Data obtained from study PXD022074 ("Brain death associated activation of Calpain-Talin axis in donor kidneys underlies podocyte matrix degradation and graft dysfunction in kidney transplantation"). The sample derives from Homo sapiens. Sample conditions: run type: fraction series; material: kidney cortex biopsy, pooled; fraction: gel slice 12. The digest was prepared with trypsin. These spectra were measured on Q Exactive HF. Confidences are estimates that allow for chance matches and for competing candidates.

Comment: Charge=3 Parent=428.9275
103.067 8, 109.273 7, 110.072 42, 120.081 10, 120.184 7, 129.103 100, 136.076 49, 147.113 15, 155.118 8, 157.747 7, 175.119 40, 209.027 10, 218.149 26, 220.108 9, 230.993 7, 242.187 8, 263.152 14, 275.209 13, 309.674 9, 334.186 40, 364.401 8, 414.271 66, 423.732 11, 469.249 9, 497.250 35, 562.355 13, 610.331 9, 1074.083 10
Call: [Delta:H(2)C(2)]-VHAYIISSLKK, probability 0.85; else none of these, probability 0.15
Mods: an acetaldehyde adduct on the N-terminus | Calculated mass: 1283.7602 Da | Error: +0.4 ppm | Order not fixed by the main ion series: V1-H2, S7-L9
What each peak is:
  110.07 H immonium
  129.10 y1-H2O
  136.08 Y immonium
  147.11 y1
  263.15 b2
  275.21 y2
  334.19 b3
  497.25 b4
  562.36 y5
  610.33 b5